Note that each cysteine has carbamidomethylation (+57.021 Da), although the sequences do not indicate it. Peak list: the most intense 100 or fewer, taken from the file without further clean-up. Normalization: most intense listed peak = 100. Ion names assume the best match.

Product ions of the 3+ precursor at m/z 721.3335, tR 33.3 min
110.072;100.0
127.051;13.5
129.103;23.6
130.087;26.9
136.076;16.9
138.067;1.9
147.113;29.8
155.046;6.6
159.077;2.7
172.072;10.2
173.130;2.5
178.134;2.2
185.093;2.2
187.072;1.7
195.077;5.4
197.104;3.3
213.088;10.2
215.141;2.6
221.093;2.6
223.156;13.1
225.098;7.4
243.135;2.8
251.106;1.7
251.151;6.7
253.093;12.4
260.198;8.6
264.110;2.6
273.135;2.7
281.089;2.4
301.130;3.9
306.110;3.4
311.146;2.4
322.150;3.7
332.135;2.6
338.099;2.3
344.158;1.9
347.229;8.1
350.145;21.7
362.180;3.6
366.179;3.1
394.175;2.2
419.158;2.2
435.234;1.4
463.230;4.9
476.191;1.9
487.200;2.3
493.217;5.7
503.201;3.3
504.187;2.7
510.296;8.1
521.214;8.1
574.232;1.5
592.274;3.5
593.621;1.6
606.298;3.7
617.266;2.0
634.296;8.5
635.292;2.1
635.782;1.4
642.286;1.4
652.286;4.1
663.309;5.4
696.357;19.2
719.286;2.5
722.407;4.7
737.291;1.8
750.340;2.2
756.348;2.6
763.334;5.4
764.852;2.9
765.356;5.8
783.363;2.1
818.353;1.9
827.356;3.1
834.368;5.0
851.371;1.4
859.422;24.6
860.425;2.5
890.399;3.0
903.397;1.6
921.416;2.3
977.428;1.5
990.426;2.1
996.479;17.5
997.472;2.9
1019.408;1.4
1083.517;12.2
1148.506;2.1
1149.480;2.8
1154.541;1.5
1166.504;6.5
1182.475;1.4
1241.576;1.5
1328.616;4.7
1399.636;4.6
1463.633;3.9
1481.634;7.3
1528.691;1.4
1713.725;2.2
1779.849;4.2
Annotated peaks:
ion	m/z
imm(H)	110.072
y1-H2O	129.103
y1-NH3	130.087
imm(Y)	136.076
y1	147.113
b2-NH3	155.046
int AS	159.077
b2	172.072
int PD-CO	185.093
int GE	187.072
int SH-CO	197.104
int PD	213.088
int IE-CO	215.141
int YG	221.093
int HI-CO	223.156
int SH	225.098
int IE	243.135
int HI	251.151
int DH	253.093
y2	260.198
int HY-CO	273.135
int HY	301.130
y3	347.229
int PDH	350.145
int DHI	366.179
int PDHI	463.230
a5	493.217
b5-H2O	503.201
b5-NH3	504.187
y4	510.296
b5	521.214
int PDHIE	592.274
a6	606.298
b6-NH3	617.266
b6	634.296
b13++	652.286
int PDHIEA	663.309
y6	696.357
y14-NH3++	756.348
b7	763.334
y14++	764.852
b16-NH3++	818.353
b8	834.368
y7	859.422
y7 M+1	860.425
b9-H2O	903.397
b9	921.416
b10-H2O	990.426
y8	996.479
y9	1083.517
b12-H2O	1148.506
b12-NH3	1149.480
y10	1154.541
b12	1166.504
y11	1241.576
y12	1328.616
y13	1399.636
y14	1528.691
Proposed peptides:
1) GNPDHIEASSASHYGEYSLK (prob. 0.99)
Mods: none
Elemental formula: C93H136N26O34
Calculated monoisotopic mass: 2160.9712 Da
Error: +3.4 ppm
Bonds covered: 15 of 19
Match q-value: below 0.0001
From protein: Glycine/betaine/sarcosine/D-proline reductase family selenoprotein B (HMPREF9195_00486, A0AA87TFR0)
Measured neutral mass: 2160.979 Da
Stretches of unproven order: G1-N2, P3-H5, G15-E16

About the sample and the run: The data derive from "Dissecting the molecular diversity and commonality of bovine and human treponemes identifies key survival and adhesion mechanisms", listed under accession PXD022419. Experimental condition: material: cell pellet. Proteins were cut into peptides with trypsin. The spectra were recorded on Q Exactive.